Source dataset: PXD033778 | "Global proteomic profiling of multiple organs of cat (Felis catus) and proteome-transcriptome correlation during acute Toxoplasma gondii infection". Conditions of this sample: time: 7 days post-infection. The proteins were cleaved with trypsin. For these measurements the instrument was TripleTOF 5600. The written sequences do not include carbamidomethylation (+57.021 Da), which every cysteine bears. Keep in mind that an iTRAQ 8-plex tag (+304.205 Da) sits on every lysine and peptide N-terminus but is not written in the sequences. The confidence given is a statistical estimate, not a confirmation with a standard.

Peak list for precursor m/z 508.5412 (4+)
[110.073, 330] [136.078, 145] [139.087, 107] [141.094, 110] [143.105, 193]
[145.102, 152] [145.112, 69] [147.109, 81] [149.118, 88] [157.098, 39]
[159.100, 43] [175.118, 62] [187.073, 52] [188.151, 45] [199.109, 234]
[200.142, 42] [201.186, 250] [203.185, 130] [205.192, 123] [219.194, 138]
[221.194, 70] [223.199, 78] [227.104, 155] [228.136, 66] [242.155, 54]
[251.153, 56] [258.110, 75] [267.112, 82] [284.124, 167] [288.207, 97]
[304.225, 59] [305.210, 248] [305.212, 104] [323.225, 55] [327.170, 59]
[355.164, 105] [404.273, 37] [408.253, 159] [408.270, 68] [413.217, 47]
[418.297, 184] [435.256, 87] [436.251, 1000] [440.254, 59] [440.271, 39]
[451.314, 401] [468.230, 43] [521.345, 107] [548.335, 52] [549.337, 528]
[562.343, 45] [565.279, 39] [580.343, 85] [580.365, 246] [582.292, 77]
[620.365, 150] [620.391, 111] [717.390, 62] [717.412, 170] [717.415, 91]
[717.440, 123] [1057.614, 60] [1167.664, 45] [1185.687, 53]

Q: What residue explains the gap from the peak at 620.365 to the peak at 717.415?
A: Delta = 97.050; match: proline (P) (residue mass 97.053).

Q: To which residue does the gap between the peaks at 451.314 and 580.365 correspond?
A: The gap equals 129.051 and corresponds to glutamate (E), which has a residue mass of 129.043.

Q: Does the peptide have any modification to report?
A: No modification to report.

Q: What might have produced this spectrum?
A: MLAPEGALNIHEK (0.99)

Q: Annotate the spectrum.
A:
110.073: immonium H
284.124: int PEG
305.210: whole tag
408.253: a(1)
436.251: b(1)
451.314: y(1)
521.345: a(2)
549.337: b(2)
562.343: y(2)-H2O
580.365: y(2)
620.365: b(3)
717.390: b(11)-H2O++
717.415: b(4)
1057.614: y(6)
1167.664: y(8)-H2O
1185.687: y(8)

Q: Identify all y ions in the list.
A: y1, y2, y6 and y8.

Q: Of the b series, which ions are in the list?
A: b1, b2, b3 and b4.

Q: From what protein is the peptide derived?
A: Phosphatidylinositol transfer protein alpha isoform (PITPNA, A0ABI8ALP5), residues 74 to 86.